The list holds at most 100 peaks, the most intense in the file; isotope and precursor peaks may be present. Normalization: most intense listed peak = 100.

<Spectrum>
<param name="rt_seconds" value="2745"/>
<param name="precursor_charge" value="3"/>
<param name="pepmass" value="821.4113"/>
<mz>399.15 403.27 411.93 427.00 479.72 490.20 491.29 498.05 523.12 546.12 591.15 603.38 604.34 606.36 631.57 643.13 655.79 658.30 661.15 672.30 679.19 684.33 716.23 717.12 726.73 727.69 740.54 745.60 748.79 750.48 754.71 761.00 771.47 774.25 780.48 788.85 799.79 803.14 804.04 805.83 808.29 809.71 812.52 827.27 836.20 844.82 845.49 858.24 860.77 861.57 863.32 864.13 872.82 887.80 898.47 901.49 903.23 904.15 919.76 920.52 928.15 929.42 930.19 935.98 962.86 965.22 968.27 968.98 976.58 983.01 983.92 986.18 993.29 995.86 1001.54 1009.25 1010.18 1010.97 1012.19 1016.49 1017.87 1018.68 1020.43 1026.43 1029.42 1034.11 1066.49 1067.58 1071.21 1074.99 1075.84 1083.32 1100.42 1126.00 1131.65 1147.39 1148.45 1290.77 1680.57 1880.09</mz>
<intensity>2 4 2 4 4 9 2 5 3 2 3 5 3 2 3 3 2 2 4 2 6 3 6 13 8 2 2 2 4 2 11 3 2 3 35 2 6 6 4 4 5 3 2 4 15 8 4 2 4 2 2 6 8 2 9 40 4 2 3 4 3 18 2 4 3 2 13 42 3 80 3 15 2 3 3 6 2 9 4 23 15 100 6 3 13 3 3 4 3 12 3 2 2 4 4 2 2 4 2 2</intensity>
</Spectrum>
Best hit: EALIAYLEPFHDELSKDSQTR
Conf.: confident
Chemical formula: C109H168N28O37; Error: -0.2 ppm; Share of listed intensity explained: 47%; Cleavages seen: 9 of 20; Measured neutral mass: 2461.212 Da; Order not fixed by the main ion series: E1-A2, P9-K16, S18-R21
Assignments:
606.36,y5
780.48,y13(2+)
844.82,y14(2+)
901.49,y15(2+)
983.01,y16(2+)
1018.68,y17(2+)
1074.99,y18(2+)
717.12,y18(3+)
1131.65,y19(2+)
754.71,y19(3+)
929.42,b16(2+)
986.18,b17(2+)
836.20,y14-H2O(2+) or y14-NH3(2+)

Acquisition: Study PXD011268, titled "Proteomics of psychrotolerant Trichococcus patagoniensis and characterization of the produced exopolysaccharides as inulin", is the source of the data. The origin of the sample is Trichococcus patagoniensis. The sample: strain: DSM 18806T; material: cells; treatment: growth at 30 °C; extract: French press lysate, in-gel tryptic digest; fraction: gel slice b. Digestion of the proteins employed trypsin. Instrument and fragmentation method: LTQ Orbitrap, CID. Fragment tolerance: 0.5 m/z.